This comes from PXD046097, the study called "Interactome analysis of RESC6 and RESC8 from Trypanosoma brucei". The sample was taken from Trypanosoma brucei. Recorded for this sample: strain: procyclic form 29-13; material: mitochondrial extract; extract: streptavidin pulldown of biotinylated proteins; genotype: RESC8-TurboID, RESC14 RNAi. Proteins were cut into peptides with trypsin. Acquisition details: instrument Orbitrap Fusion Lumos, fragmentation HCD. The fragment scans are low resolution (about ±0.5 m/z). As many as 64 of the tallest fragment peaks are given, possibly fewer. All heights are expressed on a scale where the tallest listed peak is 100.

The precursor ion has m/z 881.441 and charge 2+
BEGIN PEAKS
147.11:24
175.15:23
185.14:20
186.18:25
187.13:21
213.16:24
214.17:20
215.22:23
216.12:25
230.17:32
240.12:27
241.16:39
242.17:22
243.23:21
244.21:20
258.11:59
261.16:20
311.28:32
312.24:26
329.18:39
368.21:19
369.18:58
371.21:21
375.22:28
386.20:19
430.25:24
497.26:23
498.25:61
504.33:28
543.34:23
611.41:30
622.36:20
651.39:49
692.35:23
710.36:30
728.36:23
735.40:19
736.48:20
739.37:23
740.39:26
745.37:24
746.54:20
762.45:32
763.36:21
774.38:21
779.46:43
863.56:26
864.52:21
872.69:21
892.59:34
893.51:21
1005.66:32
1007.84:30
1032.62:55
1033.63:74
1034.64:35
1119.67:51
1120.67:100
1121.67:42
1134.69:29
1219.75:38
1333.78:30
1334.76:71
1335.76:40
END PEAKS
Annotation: y(1) +K (147.11), y(2) +N (261.16), y(3) +N (375.22), y(4) +E (504.33), y(5) +F (651.39), y(6) +Q (779.46), y(7) +I (892.59), y(8) +L (1005.66), y(9) +E (1134.69), b(2) +QE (258.11), b(3) +Q (386.20), y(6)-NH3 (762.45), b(2)-H2O (240.12), b(2)-NH3 (241.16), b(3)-H2O (368.21), b(3)-NH3 (369.18), b(4)-H2O (497.26), b(4)-NH3 (498.25), b(5)-NH3 (611.41), b(6)-H2O (739.37), b(6)-NH3 (740.39), a(2) (230.17), parent-H2O 2+ (872.69), y(7) M+1 (893.51)
Proposed peptides:
1) QEQELELIQFENNK [almost certain]
PTMs: none
Calculated monoisotopic mass: 1760.8581 Da
Explained intensity: 38%
Source protein: ODAD1 central coiled coil region domain-containing protein (Tb07.10C21.340, Q582I1)
Taxon: Trypanosoma brucei
Neutral mass: 1760.867 Da
Order not fixed by the main ion series: Q1-E2, E4-L5